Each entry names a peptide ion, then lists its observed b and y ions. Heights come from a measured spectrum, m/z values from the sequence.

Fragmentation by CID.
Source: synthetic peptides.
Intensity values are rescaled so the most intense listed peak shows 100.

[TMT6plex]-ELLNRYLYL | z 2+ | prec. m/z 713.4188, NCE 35
295.165 = 12.5 "y2"
359.213 = 30.0 "b1"
428.266 = 47.5 "b5++"
472.297 = 27.5 "b2"
509.798 = 30.0 "b6++"
566.340 = 70.0 "b7++"
585.381 = 30.0 "b3"
647.871 = 100.0 "b8++"
727.414 = 7.5 "y5"
841.457 = 20.0 "y6"
855.525 = 7.5 "b5"
954.541 = 27.5 "y7"
1018.588 = 5.0 "b6"
1067.625 = 42.5 "y8"
1131.672 = 20.0 "b7"

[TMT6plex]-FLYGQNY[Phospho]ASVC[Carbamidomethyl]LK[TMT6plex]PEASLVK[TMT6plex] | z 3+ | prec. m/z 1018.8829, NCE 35
373.752 = 2.0 "y5++"
376.276 = 18.0 "y1"
377.239 = 14.0 "b1"
438.274 = 1.0 "y6++"
475.344 = 7.0 "y2"
486.800 = 1.0 "y7++"
490.323 = 18.0 "b2"
588.428 = 5.0 "y3"
653.386 = 17.0 "b3"
665.429 = 15.0 "y8++"
675.460 = 10.0 "y4"
710.407 = 11.0 "b4"
721.971 = 8.0 "y9++"
746.497 = 15.0 "y5"
801.986 = 24.0 "y10++"
838.466 = 10.0 "b5"
851.521 = 14.0 "y11++"
875.540 = 5.0 "y6"
895.036 = 11.0 "y12++"
930.555 = 17.0 "y13++"
952.509 = 13.0 "b6"
972.593 = 100.0 "y7"
1042.028 = 74.0 "b13++"
1052.070 = 6.0 "y14++"
1090.554 = 3.0 "b14++"
1109.091 = 9.0 "y15++"
1155.076 = 13.0 "b15++"
1190.594 = 7.0 "b16++"
1195.539 = 7.0 "b7"
1201.631 = 29.0 "y17++"
1234.110 = 9.0 "b17++"
1266.576 = 7.0 "b8"
1283.163 = 16.0 "y18++"
1290.652 = 10.0 "b18++"
1329.851 = 8.0 "y8"
1339.705 = 21.0 "y19++"
1353.608 = 4.0 "b9"
1442.935 = 6.0 "y9"
1452.676 = 4.0 "b10"
1602.965 = 4.0 "y10"
1612.707 = 4.0 "b11"
1725.791 = 4.0 "b12"
1789.066 = 1.0 "y12"

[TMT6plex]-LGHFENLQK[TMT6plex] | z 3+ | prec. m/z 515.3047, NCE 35
252.671 = 1.0 "y2++"
269.171 = 4.0 "b3++"
309.213 = 2.0 "y3++"
343.254 = 12.0 "b1"
366.234 = 1.0 "y4++"
376.276 = 41.0 "y1"
400.276 = 5.0 "b2"
407.226 = 39.0 "b5++"
430.756 = 1.0 "y5++"
464.248 = 100.0 "b6++"
504.334 = 72.0 "y2"
520.790 = 6.0 "b7++"
537.335 = 20.0 "b3"
584.819 = 26.0 "b8++"
601.330 = 2.0 "y8++"
617.418 = 14.0 "y3"
684.403 = 6.0 "b4"
731.461 = 14.0 "y4"
813.446 = 4.0 "b5"
860.504 = 2.0 "y5"
927.489 = 4.0 "b6"
1040.573 = 1.0 "b7"

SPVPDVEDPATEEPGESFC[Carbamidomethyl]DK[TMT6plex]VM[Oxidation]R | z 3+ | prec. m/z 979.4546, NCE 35
389.744 = 3.7 "y4++"
595.309 = 3.7 "b6"
644.323 = 3.7 "y8++"
724.351 = 1.9 "b7"
778.481 = 3.7 "y4"
785.881 = 16.7 "y11++"
839.378 = 13.0 "b8"
850.403 = 3.7 "y12++"
914.924 = 3.7 "y13++"
965.448 = 1.9 "y14++"
1000.966 = 1.9 "y15++"
1049.493 = 98.1 "y16++"
1107.006 = 20.4 "y17++"
1108.516 = 7.4 "b11"
1171.528 = 22.2 "y18++"
1221.062 = 13.0 "y19++"
1278.575 = 5.6 "y20++"
1327.102 = 100.0 "y21++"
1366.601 = 1.9 "b13"
1376.636 = 5.6 "y22++"

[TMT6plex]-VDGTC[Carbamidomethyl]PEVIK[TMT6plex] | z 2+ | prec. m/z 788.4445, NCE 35
329.239 = 17.0 "b1"
376.276 = 48.0 "y1"
444.266 = 93.0 "b2"
487.781 = 2.0 "y6++"
489.360 = 33.0 "y2"
501.287 = 9.0 "b3"
588.428 = 29.0 "y3"
602.335 = 17.0 "b4"
717.471 = 6.0 "y4"
762.365 = 46.0 "b5"
814.524 = 74.0 "y5"
859.418 = 1.0 "b6"
974.554 = 23.0 "y6"
988.461 = 36.0 "b7"
1075.602 = 9.0 "y7"
1087.529 = 37.0 "b8"
1132.623 = 100.0 "y8"
1200.613 = 39.0 "b9"
1247.650 = 32.0 "y9"

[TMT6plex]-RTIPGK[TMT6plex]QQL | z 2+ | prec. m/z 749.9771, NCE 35
386.271 = 14.0 "b1"
450.279 = 1.0 "y6++"
487.319 = 8.0 "b2"
556.371 = 29.0 "b6++"
557.345 = 6.0 "y8++"
600.403 = 37.0 "b3"
620.401 = 38.0 "b7++"
684.430 = 100.0 "b8++"
697.456 = 2.0 "b4"
745.477 = 2.0 "y4"
754.477 = 1.0 "b5"
802.498 = 6.0 "y5"
899.551 = 99.0 "y6"
1012.635 = 15.0 "y7"
1111.735 = 4.0 "b6"
1113.683 = 26.0 "y8"
1239.794 = 2.0 "b7"

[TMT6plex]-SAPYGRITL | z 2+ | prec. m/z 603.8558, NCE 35
233.150 = 9.0 "y2"
317.202 = 34.0 "b1"
388.239 = 51.0 "b2"
410.240 = 2.0 "y7++"
431.243 = 100.0 "b6++"
485.292 = 6.0 "b3"
487.785 = 17.0 "b7++"
502.335 = 5.0 "y4"
538.309 = 46.0 "b8++"
559.356 = 7.0 "y5"
648.355 = 31.0 "b4"
705.377 = 16.0 "b5"
722.420 = 13.0 "y6"
819.472 = 85.0 "y7"
861.478 = 1.0 "b6"
890.509 = 30.0 "y8"

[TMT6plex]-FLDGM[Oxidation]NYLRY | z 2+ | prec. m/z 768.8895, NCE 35
338.182 = 1.0 "y2"
377.239 = 10.0 "b1"
451.266 = 1.0 "y3"
490.323 = 8.0 "b2"
605.350 = 100.0 "b3"
614.330 = 4.0 "y4"
662.371 = 3.0 "b4"
678.353 = 20.0 "b9++"
728.373 = 16.0 "y5"
809.406 = 2.0 "b5"
923.449 = 4.0 "b6"
932.429 = 65.0 "y7"
1047.456 = 6.0 "y8"
1086.513 = 4.0 "b7"
1160.541 = 8.0 "y9"
1199.597 = 4.0 "b8"

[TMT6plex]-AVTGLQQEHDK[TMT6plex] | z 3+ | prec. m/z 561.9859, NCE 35
301.207 = 13.2 "b1"
314.684 = 51.7 "y3++"
376.276 = 90.1 "y1"
379.206 = 6.6 "y4++"
400.276 = 22.0 "b2"
443.235 = 6.6 "y5++"
491.303 = 100.0 "y2"
501.323 = 20.9 "b3"
507.264 = 7.7 "y6++"
592.317 = 6.6 "y8++"
597.327 = 36.3 "b9++"
628.362 = 95.6 "y3"
642.841 = 7.7 "y9++"
654.841 = 53.9 "b10++"
671.429 = 76.9 "b5"
692.375 = 12.1 "y10++"
757.404 = 39.6 "y4"
799.488 = 57.1 "b6"
885.463 = 12.1 "y5"
927.546 = 16.5 "b7"
1013.521 = 1.1 "y6"
1056.589 = 37.4 "b8"

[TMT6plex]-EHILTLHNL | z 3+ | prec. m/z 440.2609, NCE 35
246.145 = 8.1 "y2"
248.648 = 12.9 "y4++"
305.182 = 51.6 "b3++"
355.713 = 4.8 "y6++"
359.213 = 17.7 "b1"
361.724 = 35.5 "b4++"
383.204 = 9.7 "y3"
412.255 = 21.0 "y7++"
468.789 = 3.2 "b6++"
496.272 = 100.0 "b2"
537.319 = 33.9 "b7++"
594.340 = 4.8 "b8++"
597.336 = 53.2 "y5"
609.356 = 19.4 "b3"
710.420 = 48.4 "y6"
823.488 = 3.2 "b5"
936.572 = 4.8 "b6"

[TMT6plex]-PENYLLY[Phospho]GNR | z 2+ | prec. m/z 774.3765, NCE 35
289.162 = 3.0 "y2"
346.183 = 13.0 "y3"
408.194 = 1.0 "y6++"
456.266 = 52.0 "b2"
489.726 = 17.0 "y7++"
546.747 = 2.0 "y8++"
570.308 = 33.0 "b3"
589.213 = 29.0 "y4"
611.269 = 1.0 "y9++"
702.297 = 30.0 "y5"
733.372 = 100.0 "b4"
815.381 = 38.0 "y6"
846.456 = 61.0 "b5"
959.540 = 76.0 "b6"
978.444 = 33.0 "y7"
1092.487 = 50.0 "y8"
1202.570 = 35.0 "b7"
1221.530 = 6.0 "y9"
1259.591 = 8.0 "b8"
1373.634 = 47.0 "b9"